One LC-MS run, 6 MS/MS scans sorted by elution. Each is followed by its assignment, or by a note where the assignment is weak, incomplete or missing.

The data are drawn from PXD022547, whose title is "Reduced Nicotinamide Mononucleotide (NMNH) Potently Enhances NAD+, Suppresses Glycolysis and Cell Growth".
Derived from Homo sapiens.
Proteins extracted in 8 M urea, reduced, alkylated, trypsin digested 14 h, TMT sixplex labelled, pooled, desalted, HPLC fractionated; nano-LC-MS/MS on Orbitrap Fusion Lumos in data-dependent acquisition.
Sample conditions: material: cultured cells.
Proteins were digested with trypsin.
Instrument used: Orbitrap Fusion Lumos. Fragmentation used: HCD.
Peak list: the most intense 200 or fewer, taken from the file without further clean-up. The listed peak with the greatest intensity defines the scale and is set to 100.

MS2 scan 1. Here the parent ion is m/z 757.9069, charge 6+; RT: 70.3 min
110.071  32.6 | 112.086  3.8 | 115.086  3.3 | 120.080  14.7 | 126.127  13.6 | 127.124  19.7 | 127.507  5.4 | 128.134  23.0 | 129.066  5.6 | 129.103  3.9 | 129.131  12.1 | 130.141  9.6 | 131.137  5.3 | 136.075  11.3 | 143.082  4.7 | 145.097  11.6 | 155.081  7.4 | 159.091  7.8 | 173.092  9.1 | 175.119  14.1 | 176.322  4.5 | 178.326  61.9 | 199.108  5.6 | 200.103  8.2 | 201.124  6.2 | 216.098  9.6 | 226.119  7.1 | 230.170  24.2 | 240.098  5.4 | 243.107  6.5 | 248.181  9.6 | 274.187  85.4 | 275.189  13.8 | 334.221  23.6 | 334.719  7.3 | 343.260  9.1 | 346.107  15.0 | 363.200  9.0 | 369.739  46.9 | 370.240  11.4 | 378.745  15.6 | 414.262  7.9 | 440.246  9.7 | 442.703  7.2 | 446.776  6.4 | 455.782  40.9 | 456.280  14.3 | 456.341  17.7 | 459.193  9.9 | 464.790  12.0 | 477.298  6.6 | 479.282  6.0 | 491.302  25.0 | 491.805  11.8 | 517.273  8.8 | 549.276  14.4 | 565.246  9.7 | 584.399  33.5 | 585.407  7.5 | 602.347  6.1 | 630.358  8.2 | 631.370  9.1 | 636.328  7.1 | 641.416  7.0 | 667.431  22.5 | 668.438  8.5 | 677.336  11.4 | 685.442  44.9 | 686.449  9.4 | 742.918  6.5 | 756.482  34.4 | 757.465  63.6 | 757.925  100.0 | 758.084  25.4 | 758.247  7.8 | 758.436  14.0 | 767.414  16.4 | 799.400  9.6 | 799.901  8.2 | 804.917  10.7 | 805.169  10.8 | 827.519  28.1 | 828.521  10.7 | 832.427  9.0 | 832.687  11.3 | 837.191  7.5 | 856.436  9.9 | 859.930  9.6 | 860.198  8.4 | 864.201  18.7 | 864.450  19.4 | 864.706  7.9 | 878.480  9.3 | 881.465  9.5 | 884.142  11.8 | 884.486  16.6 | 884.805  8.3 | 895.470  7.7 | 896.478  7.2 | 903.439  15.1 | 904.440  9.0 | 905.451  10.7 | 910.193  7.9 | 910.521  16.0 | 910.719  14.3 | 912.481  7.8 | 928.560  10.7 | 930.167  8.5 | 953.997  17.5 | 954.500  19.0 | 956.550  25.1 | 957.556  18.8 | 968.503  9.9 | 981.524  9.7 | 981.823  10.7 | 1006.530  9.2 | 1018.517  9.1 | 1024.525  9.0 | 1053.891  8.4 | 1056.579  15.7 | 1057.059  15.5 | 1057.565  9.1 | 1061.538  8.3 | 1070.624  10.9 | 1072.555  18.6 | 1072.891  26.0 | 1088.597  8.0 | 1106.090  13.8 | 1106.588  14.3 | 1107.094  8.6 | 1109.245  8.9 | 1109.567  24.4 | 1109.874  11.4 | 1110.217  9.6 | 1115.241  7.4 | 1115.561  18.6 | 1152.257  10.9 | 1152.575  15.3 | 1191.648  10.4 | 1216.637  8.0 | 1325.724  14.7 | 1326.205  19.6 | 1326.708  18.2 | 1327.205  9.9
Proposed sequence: (tmt)-LLQTAATAAQQGGQANHPTAAVVTEK(tmt)QQMLEQHLQDVR selected as M+2
Confidence in the match: favoured, 65%
Next best: (tmt)-LLQTAATAAQQGGQANHPTAAVVTEK(tmt)Q(deam)QMLEQHLQDVR selected as M+1, outside chance, 5%; (tmt)-LLQTAATAAQQGGQANHPTAAVVTEK(tmt)QQ(deam)MLEQHLQDVR selected as M+1, outside chance, 5%; none of these, outside chance, 25%
The 1 Da shift has two readings: isotope or deamidation.
What each peak is (first sequence): imm(H) at 110.071; imm(R-NH3) at 112.086; tag reporter at 126.127; tag reporter at 127.124; tag reporter at 128.134; tag reporter at 129.131; tag reporter at 130.141; tag reporter at 131.137; y1 at 175.119; intact tag at 230.170; int. QGG at 243.107; y2 at 274.187; y2+i at 275.189; b1 at 343.260; b2 at 456.341; y4 at 517.273; b3 at 584.399; b3+i at 585.407; y5 at 630.358; b4-H2O at 667.431; b4-H2O+i at 668.438; b4 at 685.442; b4+i at 686.449; y6 at 767.414; b6 at 827.519; b6+i at 828.521; y21³⁺ at 884.142; y7 at 895.470; y7+i at 896.478; b7 at 928.560; y8 at 1024.525; b9 at 1070.624; y16²⁺ at 1106.090; y16²⁺+i at 1106.588; y16²⁺+2i at 1107.094; y21²⁺ at 1325.724

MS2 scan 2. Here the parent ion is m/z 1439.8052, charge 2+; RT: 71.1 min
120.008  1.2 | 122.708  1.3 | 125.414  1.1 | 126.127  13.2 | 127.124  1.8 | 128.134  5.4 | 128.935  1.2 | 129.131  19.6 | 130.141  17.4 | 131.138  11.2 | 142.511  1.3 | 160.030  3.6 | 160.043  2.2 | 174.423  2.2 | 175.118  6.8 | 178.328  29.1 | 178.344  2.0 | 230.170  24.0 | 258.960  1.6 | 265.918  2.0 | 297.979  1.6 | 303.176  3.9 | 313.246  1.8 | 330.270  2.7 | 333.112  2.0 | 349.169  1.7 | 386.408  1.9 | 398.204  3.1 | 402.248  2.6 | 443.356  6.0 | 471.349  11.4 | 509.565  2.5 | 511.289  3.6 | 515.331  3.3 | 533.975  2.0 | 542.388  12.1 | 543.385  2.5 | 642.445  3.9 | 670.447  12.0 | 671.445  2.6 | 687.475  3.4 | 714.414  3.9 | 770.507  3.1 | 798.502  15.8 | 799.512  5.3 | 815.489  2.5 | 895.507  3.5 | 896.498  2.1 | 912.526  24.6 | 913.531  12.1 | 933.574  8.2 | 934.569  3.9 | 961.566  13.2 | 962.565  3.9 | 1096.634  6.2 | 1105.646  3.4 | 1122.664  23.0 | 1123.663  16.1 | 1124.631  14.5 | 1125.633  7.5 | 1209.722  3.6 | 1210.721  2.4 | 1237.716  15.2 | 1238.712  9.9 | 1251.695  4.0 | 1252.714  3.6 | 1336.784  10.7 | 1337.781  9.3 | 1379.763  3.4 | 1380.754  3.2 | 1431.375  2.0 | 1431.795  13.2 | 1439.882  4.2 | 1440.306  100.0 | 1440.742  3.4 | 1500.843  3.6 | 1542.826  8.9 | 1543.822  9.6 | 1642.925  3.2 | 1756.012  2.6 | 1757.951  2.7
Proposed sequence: K(tmt)LAQQYYLVYQEPIPTAQLVQR
Confidence in the match: secure, 99%
What each peak is: tag reporter at 126.127; tag reporter at 127.124; tag reporter at 128.134; tag reporter at 129.131; tag reporter at 130.141; tag reporter at 131.138; y1 at 175.118; intact tag at 230.170; y2 at 303.176; a1 at 330.270; int. PTAQ at 398.204; y3 at 402.248; a2 at 443.356; b2 at 471.349; int. PTAQL at 511.289; y4 at 515.331; b3 at 542.388; b4 at 670.447; b4+i at 671.445; a5 at 770.507; b5 at 798.502; b5+i at 799.512; y8-NH3 at 895.507; y8 at 912.526; y8+i at 913.531; a6 at 933.574; b6 at 961.566; b6+i at 962.565; a7 at 1096.634; y10-NH3 at 1105.646; y10 at 1122.664; y10+i at 1123.663; b7 at 1124.631; b7+i at 1125.633; a8 at 1209.722; a8+i at 1210.721; b8 at 1237.716; b8+i at 1238.712; y11 at 1251.695; b9 at 1336.784; b9+i at 1337.781; y12 at 1379.763; y13 at 1542.826; y13+i at 1543.822

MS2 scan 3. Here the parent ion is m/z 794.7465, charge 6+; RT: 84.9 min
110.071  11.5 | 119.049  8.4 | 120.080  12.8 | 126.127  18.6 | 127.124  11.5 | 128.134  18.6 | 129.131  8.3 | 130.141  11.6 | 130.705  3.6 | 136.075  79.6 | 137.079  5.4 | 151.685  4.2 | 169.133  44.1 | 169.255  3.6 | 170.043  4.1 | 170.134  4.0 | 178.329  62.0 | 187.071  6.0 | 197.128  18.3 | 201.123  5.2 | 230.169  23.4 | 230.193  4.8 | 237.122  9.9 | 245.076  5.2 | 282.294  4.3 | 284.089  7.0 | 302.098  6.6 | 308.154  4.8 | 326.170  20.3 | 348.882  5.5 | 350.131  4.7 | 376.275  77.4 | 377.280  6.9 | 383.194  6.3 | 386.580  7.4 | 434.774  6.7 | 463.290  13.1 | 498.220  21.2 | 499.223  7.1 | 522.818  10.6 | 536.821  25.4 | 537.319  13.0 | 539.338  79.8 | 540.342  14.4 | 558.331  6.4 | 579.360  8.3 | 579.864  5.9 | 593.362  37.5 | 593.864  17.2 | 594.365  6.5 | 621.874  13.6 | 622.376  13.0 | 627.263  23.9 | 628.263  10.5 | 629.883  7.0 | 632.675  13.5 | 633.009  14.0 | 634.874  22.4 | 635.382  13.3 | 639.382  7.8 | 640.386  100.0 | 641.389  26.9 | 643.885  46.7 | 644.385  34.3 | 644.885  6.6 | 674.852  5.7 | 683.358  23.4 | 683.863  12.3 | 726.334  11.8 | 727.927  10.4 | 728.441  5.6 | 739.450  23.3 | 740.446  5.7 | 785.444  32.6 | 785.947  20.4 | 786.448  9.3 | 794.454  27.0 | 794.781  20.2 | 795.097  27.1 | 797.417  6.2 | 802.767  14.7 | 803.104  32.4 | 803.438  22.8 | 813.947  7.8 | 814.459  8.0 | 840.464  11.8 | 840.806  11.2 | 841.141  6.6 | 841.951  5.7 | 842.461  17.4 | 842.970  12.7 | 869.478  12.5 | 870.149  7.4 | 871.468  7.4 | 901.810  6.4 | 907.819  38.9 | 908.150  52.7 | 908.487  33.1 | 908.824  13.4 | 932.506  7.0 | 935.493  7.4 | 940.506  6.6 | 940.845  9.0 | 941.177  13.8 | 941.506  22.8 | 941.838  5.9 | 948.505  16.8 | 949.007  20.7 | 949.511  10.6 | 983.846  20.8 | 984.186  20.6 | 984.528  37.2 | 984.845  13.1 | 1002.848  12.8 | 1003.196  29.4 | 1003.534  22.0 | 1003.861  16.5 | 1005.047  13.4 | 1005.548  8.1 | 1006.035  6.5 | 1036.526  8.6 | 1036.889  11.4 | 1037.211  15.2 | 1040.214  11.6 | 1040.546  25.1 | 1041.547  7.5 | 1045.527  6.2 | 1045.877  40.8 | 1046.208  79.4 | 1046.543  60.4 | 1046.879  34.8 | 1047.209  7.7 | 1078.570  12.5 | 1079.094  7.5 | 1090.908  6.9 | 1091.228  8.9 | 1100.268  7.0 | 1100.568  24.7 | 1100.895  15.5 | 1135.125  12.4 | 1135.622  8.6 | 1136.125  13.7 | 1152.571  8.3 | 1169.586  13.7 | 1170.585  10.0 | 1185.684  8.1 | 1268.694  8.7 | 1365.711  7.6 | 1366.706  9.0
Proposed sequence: (tmt)-SK(tmt)GHGFITPADGGPDIFLHISDVEGEYVPVEGDEVTYK(tmt) selected as M+1
Confidence in the match: secure, 99%
What each peak is: imm(H) at 110.071; imm(F) at 120.080; tag reporter at 126.127; tag reporter at 127.124; tag reporter at 128.134; tag reporter at 129.131; tag reporter at 130.141; imm(Y) at 136.075; imm(Y)+i at 137.079; int. VP-CO at 169.133; int. AD at 187.071; int. VP at 197.128; int. IS at 201.123; intact tag at 230.169; int. DE at 245.076; int. EGD-H2O at 284.089; int. EGD at 302.098; int. PDI at 326.170; y1 at 376.275; y1+i at 377.280; int. GPDI at 383.194; b4²⁺ at 434.774; b5²⁺ at 463.290; int. PVEGD at 498.220; int. PVEGD+i at 499.223; b6²⁺ at 536.821; b6²⁺+i at 537.319; y2 at 539.338; y2+i at 540.342; b7²⁺ at 593.362; b7²⁺+i at 593.864; b7²⁺+2i at 594.365; y3-H2O at 622.376; int. PVEGDE at 627.263; int. PVEGDE+i at 628.263; b15³⁺ at 632.675; b15³⁺+i at 633.009; b8-H2O²⁺ at 634.874; b8-H2O²⁺+i at 635.382; y3 at 640.386; y3+i at 641.389; b8²⁺ at 643.885; b8²⁺+i at 644.385; b8²⁺+2i at 644.885; y10-NH3²⁺ at 674.852; y10²⁺ at 683.358; y10²⁺+i at 683.863; b10²⁺ at 727.927; y4 at 739.450; b11²⁺ at 785.444; b11²⁺+i at 785.947; b11²⁺+2i at 786.448; b19³⁺ at 802.767; b19³⁺+i at 803.104; b19³⁺+2i at 803.438; b12²⁺ at 813.947; b20³⁺ at 840.464; b20³⁺+i at 840.806; b20³⁺+2i at 841.141; b13²⁺ at 842.461; b13²⁺+i at 842.970; b21³⁺ at 869.478; b22³⁺ at 907.819; b22³⁺+i at 908.150; b22³⁺+2i at 908.487; b22³⁺+3i at 908.824; b15²⁺ at 948.505; b15²⁺+i at 949.007; b15²⁺+2i at 949.511; b24³⁺ at 983.846; b24³⁺+i at 984.186; b24³⁺+2i at 984.528; b16²⁺ at 1005.047; b16²⁺+i at 1005.548; y7 at 1040.546; y7+i at 1041.547; b26³⁺ at 1045.877; b26³⁺+i at 1046.208; b26³⁺+2i at 1046.543; b26³⁺+3i at 1046.879; b17²⁺ at 1078.570; b18²⁺ at 1135.125; b18²⁺+i at 1135.622; b18²⁺+2i at 1136.125; y8-NH3 at 1152.571; y8 at 1169.586; y8+i at 1170.585; y10 at 1365.711; y10+i at 1366.706

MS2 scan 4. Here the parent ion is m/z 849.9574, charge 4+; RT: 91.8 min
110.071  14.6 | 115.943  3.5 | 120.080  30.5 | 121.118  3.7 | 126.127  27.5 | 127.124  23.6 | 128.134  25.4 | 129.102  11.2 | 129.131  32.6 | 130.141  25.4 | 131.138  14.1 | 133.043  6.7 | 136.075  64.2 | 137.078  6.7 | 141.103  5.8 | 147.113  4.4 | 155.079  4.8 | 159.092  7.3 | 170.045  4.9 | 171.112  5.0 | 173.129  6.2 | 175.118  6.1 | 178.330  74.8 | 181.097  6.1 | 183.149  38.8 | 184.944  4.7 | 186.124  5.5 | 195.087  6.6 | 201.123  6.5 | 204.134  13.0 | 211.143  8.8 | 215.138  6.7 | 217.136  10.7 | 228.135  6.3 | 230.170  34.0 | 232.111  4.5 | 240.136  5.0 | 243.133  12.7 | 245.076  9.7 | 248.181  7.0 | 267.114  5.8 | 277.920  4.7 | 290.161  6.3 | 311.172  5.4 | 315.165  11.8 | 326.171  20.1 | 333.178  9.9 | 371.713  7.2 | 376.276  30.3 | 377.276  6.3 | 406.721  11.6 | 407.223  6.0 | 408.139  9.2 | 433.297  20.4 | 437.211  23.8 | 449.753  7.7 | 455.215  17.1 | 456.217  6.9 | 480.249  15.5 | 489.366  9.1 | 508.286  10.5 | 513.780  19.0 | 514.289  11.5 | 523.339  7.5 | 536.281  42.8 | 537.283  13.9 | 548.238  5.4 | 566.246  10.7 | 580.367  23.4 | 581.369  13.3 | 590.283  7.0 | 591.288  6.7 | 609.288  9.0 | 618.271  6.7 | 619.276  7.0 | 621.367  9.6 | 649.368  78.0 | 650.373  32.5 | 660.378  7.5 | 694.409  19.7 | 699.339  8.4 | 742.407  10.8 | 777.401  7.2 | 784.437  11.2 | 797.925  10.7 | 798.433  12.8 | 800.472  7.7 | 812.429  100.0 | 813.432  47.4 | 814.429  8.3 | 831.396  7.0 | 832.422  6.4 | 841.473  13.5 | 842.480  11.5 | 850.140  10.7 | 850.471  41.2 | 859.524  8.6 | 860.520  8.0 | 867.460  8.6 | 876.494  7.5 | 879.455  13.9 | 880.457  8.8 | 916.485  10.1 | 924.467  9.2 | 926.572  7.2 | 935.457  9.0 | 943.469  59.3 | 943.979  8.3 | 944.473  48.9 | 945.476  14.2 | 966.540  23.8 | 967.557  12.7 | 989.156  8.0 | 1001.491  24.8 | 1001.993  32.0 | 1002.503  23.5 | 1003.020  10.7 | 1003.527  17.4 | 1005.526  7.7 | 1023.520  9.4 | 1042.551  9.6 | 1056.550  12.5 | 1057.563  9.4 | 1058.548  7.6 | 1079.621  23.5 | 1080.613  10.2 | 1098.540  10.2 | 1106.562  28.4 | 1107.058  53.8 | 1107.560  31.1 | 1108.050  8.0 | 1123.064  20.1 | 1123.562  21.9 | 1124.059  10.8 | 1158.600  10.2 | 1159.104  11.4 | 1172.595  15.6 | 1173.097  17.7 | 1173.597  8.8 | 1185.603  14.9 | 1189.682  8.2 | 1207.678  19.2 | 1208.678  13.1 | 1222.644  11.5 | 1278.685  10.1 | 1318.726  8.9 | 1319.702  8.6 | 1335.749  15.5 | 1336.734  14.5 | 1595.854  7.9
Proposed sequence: (tmt)-HFIDVGAGVIDEDYRGN(deam)VGVVLFNFGK(tmt)
Confidence in the match: favoured, 70%
Next best: none of these, outside chance, 30%
What each peak is: imm(H) at 110.071; imm(F) at 120.080; tag reporter at 126.127; tag reporter at 127.124; tag reporter at 128.134; tag reporter at 129.131; tag reporter at 130.141; tag reporter at 131.138; imm(Y) at 136.075; imm(Y)+i at 137.078; int. VGA at 228.135; intact tag at 230.170; b4²⁺ at 371.713; y1 at 376.276; y1+i at 377.276; int. EDY at 408.139; y2 at 433.297; b6²⁺ at 449.753; b8²⁺ at 513.780; y3 at 580.367; y3+i at 581.369; y4 at 694.409; b4 at 742.407; b5 at 841.473; b5+i at 842.480; b19²⁺ at 1123.064; b19²⁺+i at 1123.562; b19²⁺+2i at 1124.059; b20²⁺ at 1172.595; b20²⁺+i at 1173.097; b20²⁺+2i at 1173.597; b22²⁺ at 1278.685; y23-NH3²⁺ at 1319.702

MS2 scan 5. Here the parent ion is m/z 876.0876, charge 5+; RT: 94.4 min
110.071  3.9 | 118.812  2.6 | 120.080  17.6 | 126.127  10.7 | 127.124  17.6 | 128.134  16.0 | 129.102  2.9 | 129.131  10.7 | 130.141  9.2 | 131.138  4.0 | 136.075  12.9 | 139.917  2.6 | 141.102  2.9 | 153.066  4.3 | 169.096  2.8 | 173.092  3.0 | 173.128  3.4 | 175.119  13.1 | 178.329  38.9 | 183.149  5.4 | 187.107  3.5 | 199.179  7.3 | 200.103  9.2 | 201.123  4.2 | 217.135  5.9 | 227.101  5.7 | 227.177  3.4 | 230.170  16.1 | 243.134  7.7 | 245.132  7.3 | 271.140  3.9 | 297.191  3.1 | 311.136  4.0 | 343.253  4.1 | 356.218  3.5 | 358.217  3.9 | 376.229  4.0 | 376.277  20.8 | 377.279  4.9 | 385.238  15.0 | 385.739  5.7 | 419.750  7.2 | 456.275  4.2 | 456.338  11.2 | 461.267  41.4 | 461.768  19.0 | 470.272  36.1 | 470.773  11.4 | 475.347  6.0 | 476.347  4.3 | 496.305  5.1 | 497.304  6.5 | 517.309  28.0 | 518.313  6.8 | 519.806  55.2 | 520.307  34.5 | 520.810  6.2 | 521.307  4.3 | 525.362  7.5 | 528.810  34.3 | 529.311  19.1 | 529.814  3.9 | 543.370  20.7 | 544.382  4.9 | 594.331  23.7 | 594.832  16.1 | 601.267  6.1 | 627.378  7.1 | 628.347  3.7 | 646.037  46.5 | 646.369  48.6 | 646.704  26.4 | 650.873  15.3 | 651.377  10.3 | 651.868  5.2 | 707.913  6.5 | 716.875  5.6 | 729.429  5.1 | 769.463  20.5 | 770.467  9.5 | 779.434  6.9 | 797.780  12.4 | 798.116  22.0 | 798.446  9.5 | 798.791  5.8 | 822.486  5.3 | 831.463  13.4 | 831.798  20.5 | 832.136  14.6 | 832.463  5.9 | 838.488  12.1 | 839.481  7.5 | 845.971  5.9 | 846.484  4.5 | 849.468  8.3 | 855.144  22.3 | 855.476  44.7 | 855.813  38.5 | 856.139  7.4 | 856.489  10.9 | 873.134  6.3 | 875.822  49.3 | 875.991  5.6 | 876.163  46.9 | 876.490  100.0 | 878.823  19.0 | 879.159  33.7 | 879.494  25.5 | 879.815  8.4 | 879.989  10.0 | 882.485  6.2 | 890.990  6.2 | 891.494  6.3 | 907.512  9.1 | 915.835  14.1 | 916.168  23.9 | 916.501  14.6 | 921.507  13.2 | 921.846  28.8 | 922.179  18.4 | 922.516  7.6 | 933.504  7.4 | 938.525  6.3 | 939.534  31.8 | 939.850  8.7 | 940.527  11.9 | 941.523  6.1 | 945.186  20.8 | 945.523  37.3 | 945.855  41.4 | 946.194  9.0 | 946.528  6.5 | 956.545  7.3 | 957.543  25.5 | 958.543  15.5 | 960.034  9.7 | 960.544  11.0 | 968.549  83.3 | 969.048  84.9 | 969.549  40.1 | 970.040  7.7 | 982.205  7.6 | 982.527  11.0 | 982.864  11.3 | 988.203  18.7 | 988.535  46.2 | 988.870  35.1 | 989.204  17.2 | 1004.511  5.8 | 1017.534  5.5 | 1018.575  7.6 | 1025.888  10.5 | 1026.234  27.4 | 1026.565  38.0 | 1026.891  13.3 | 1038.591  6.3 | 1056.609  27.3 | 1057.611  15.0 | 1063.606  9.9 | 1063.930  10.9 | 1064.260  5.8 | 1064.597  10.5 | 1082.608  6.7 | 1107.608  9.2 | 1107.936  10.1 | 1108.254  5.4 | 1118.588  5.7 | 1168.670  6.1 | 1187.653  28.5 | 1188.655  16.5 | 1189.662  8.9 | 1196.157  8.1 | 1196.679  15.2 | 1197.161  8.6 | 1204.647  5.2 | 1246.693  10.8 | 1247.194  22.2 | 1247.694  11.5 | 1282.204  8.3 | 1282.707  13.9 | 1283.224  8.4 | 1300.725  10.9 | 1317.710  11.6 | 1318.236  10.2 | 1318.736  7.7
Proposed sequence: (tmt)-LISPESTVMLLEAQAATGGIIDPHRNEK(tmt)LTVDSAIAR selected as M+1
Confidence in the match: secure, 99%
What each peak is: imm(H) at 110.071; tag reporter at 126.127; tag reporter at 127.124; tag reporter at 128.134; tag reporter at 129.131; tag reporter at 130.141; tag reporter at 131.138; int. AT at 173.092; int. IS-CO at 173.128; y1 at 175.119; int. LL-CO at 199.179; int. AQ at 200.103; int. IS at 201.123; int. ML-CO at 217.135; int. PE at 227.101; int. LL at 227.177; intact tag at 230.170; int. LE at 243.134; int. ML at 245.132; int. AQA at 271.140; b1 at 343.253; int. LLE at 356.218; int. MLL at 358.217; b2 at 456.338; y5 at 517.309; y5+i at 518.313; b3-H2O at 525.362; b3 at 543.370; y15³⁺ at 646.037; y15³⁺+i at 646.369; y15³⁺+2i at 646.704; y11-NH3²⁺ at 707.913; b5 at 769.463; b5+i at 770.467; y20³⁺ at 797.780; y20³⁺+i at 798.116; y20³⁺+2i at 798.446; y21³⁺ at 831.463; y21³⁺+i at 831.798; y21³⁺+2i at 832.136; b6-H2O at 838.488; y22³⁺ at 855.144; y22³⁺+i at 855.476; y22³⁺+2i at 855.813; y23³⁺ at 878.823; y23³⁺+i at 879.159; y23³⁺+2i at 879.494; y24³⁺ at 921.507; y24³⁺+i at 921.846; y24³⁺+2i at 922.179; y24³⁺+3i at 922.516; b7-H2O at 939.534; y25³⁺ at 945.186; y25³⁺+i at 945.523; y25³⁺+2i at 945.855; y25³⁺+3i at 946.194; b7 at 957.543; b7+i at 958.543; y15-NH3²⁺ at 960.034; y15²⁺ at 968.549; y15²⁺+i at 969.048; y15²⁺+2i at 969.549; b26³⁺ at 982.205; y26³⁺ at 988.203; y26³⁺+i at 988.535; y26³⁺+2i at 988.870; y26³⁺+3i at 989.204; y16-NH3²⁺ at 1017.534; y27³⁺ at 1025.888; b8-H2O at 1038.591; b8 at 1056.609; b8+i at 1057.611; y17²⁺ at 1082.608; b9 at 1187.653; b9+i at 1188.655; b9+2i at 1189.662; y20²⁺ at 1196.157; y21²⁺ at 1246.693; y21²⁺+i at 1247.194; y21²⁺+2i at 1247.694; y22²⁺ at 1282.204; y22²⁺+i at 1282.707; b10 at 1300.725; y23²⁺ at 1317.710

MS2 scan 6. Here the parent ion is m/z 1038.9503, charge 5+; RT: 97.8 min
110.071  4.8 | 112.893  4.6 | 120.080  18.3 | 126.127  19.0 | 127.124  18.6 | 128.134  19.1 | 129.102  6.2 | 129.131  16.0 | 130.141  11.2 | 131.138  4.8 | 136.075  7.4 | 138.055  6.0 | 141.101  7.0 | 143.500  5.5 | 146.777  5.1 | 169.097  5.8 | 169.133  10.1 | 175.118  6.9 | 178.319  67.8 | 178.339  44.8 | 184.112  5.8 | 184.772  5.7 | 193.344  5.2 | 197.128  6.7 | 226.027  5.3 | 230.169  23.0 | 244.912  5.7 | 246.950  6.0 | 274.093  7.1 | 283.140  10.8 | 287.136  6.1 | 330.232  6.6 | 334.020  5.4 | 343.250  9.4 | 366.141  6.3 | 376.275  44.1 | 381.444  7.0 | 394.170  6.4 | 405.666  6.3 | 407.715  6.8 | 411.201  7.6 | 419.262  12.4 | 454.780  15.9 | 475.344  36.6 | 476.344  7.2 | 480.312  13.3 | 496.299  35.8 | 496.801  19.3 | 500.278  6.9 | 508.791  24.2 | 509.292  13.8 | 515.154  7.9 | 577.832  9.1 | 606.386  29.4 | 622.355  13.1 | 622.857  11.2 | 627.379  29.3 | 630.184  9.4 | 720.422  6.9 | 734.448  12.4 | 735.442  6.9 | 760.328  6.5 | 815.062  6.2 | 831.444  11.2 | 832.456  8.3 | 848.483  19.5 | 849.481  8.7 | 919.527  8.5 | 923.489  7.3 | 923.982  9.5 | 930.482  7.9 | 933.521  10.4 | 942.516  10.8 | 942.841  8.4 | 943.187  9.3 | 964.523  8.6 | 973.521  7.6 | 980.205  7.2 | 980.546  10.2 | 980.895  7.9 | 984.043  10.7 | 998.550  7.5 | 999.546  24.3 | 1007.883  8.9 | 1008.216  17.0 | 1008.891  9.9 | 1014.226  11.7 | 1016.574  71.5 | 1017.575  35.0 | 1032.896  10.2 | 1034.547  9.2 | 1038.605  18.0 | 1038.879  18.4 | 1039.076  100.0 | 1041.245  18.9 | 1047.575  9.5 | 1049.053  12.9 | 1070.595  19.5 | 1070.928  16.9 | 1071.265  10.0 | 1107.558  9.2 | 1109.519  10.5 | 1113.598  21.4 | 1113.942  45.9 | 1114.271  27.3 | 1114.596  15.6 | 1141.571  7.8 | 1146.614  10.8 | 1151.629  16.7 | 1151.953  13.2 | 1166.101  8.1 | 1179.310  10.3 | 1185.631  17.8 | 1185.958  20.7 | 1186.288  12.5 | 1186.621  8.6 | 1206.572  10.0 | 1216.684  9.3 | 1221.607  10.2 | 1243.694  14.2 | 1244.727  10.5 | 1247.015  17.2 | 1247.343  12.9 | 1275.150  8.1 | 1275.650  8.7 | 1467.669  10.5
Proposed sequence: (tmt)-IHFPLATYAPVISAEK(tmt)AYHEQLTVAEITN(deam)AC(cam)FEPANQMVK(tmt)
Confidence in the match: uncertain, 60%
Next best: (tmt)-IHFPLATYAPVISAEK(tmt)AYHEQ(deam)LTVAEITNAC(cam)FEPANQMVK(tmt), outside chance, 10%; (tmt)-IHFPLATYAPVISAEK(tmt)AYHEQLTVAEITNAC(cam)FEPANQMVK(tmt) selected as M+1, outside chance, 5%; none of these, outside chance, 25%
What each peak is (first sequence): imm(H) at 110.071; imm(F) at 120.080; tag reporter at 126.127; tag reporter at 127.124; tag reporter at 128.134; tag reporter at 129.131; tag reporter at 130.141; tag reporter at 131.138; imm(Y) at 136.075; int. AP-CO at 141.101; int. AP at 169.097; int. PV-CO at 169.133; int. PV at 197.128; intact tag at 230.169; int. PAN at 283.140; b1 at 343.250; y1 at 376.275; int. PANQ at 411.201; b5²⁺ at 419.262; b6²⁺ at 454.780; y2 at 475.344; y2+i at 476.344; b2 at 480.312; b7-H2O²⁺ at 496.299; b7-H2O²⁺+i at 496.801; y7-NH3²⁺ at 500.278; y7²⁺ at 508.791; y7²⁺+i at 509.292; b8-H2O²⁺ at 577.832; y3 at 606.386; b9²⁺ at 622.355; b9²⁺+i at 622.857; b3 at 627.379; b11²⁺ at 720.422; y4 at 734.448; y5 at 848.483; y5+i at 849.481; y6 at 919.527; b21³⁺ at 942.516; b22³⁺ at 980.205; b22³⁺+i at 980.546; y7-NH3 at 999.546; y7 at 1016.574; y7+i at 1017.575; b25³⁺ at 1070.595; b25³⁺+i at 1070.928; b25³⁺+2i at 1071.265; b26³⁺ at 1113.598; b26³⁺+i at 1113.942; b26³⁺+2i at 1114.271; b26³⁺+3i at 1114.596; b9 at 1243.694; b30³⁺ at 1247.015; b30³⁺+i at 1247.343